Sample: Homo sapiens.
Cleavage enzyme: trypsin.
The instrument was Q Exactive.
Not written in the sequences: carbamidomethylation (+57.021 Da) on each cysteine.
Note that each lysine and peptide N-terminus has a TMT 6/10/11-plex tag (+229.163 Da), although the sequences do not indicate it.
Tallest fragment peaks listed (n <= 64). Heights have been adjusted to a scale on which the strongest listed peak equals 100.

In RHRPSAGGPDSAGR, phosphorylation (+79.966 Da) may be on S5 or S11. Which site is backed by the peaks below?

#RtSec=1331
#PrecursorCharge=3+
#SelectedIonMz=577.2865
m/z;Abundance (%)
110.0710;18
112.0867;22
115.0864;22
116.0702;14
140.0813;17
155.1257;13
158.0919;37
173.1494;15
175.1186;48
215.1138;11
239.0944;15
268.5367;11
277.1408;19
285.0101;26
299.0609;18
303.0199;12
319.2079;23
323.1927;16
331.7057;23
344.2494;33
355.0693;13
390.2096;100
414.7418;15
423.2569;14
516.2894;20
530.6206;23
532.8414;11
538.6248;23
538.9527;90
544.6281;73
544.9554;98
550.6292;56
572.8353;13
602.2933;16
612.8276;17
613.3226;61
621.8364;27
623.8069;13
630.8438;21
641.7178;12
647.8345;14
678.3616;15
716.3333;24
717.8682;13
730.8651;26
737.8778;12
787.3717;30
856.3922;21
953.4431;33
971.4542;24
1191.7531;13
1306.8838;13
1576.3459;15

Answer: S5 (RHRPS(ph)AGGPDSAGR). A modification at S5 accounts for y(4) at 390.2096, b(9) 2+ at 613.3226 and y(9) at 787.3717, whereas one at S11 does not.

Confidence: confident, 99%
Labelled peaks:
110.0710: Imm-H
112.0867: Imm-R-NH3
158.0919: y(1)-NH3
175.1186: y(1)
215.1138: y(2)-NH3
331.7057: b(3)-NH3 2+
390.2096: y(4)
423.2569: b(5)-H3PO4 2+
544.6281: precursor-H3PO4 3+
602.2933: y(6)
613.3226: b(9) 2+
621.8364: b(10)-H3PO4 2+
623.8069: y(13)-H3PO4 2+
716.3333: y(8)
787.3717: y(9)
856.3922: y(10)-H3PO4
953.4431: y(11)-H3PO4